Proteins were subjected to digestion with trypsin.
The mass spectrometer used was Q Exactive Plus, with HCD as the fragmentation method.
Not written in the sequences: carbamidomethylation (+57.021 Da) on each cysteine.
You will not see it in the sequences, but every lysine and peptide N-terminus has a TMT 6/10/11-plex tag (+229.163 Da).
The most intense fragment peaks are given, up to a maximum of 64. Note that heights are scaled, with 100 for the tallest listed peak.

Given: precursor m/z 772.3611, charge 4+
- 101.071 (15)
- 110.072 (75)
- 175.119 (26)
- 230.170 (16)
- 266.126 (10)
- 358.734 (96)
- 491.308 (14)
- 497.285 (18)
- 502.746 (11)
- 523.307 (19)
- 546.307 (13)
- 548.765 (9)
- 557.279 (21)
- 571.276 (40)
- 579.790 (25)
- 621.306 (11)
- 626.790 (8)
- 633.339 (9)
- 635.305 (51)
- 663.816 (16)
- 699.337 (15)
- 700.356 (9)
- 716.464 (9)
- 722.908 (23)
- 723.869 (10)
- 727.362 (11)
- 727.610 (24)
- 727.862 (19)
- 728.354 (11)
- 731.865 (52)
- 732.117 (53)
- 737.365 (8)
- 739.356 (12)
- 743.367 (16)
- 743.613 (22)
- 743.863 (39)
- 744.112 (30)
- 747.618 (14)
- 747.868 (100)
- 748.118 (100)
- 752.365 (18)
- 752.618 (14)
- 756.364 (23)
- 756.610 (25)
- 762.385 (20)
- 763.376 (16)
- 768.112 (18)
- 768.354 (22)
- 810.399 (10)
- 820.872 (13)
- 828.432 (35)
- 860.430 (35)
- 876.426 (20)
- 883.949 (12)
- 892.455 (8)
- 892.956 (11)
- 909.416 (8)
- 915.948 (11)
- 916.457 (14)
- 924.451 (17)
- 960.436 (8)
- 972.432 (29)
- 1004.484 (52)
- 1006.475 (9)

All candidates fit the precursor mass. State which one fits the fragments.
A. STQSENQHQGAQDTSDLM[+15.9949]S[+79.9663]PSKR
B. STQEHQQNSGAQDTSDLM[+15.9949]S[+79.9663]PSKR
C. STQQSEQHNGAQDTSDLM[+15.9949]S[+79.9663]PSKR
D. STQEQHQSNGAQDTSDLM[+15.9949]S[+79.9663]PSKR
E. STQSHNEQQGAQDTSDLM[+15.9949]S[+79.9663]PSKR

Candidate A. Per candidate, the matched b and y ions number 15 for A, 11 for B, 11 for C, 11 for D and 13 for E.

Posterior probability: 98%
Interpreted peaks: parent-H3PO4(4+) iso1 = 748.118; parent-H3PO4(4+) = 747.868; y(4)(2+) = 358.734; immonium H = 110.072; b(7) = 1004.484; b(9)(2+) = 635.305; b(8)(2+) = 571.276; y(14)-H3PO4(2+) = 860.430; b(16)(2+) = 972.432; y(1) = 175.119; parent-CH4SO(4+) iso1 = 756.610; parent-CH4SO(4+) = 756.364; b(5) = 762.385; b(6) = 876.426; y(7)-H3PO4(2+) = 523.307; parent-NH3(4+) = 768.112; y(15)-H3PO4(2+) = 924.451; b(10)(2+) = 663.816; cleaved tag = 230.170; immonium Q = 101.071; b(11)(2+) = 699.337; b(3) = 546.307; b(13)(2+) = 820.872; internal-QH = 266.126; b(4) = 633.339; y(4) = 716.464; b(9)-NH3(2+) = 626.790; y(14)(2+) = 909.416